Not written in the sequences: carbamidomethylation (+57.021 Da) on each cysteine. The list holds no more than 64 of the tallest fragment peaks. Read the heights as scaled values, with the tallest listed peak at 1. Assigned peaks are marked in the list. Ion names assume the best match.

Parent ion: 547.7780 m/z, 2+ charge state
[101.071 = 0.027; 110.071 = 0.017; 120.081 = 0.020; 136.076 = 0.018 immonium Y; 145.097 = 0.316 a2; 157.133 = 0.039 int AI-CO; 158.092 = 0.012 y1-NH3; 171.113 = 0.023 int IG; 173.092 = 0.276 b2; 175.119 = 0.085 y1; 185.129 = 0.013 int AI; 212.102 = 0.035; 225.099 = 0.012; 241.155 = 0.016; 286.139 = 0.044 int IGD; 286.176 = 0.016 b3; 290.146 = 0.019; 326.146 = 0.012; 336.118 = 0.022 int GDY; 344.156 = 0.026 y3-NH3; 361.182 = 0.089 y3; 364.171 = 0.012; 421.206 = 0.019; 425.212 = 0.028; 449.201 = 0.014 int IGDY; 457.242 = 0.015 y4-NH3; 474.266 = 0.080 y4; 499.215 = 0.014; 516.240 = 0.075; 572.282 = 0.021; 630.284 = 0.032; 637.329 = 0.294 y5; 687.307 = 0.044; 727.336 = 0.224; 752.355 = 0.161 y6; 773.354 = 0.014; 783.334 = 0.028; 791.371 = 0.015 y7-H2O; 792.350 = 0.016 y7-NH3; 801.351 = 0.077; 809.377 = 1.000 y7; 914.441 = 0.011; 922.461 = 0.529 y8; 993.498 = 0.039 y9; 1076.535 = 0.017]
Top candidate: TAIGDYLGER - confident
PTMs: none; Chemical formula: C47H75N13O17; Monoisotopic mass: 1093.5404 Da; Explained intensity: 80%; Cleavages seen: 8 of 9; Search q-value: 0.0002; Stretches of unproven order: G8-E9

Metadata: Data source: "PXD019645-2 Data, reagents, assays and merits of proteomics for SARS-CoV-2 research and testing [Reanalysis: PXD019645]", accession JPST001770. Proteolysis: trypsin. The experiment used Orbitrap Fusion Lumos as its mass spectrometer.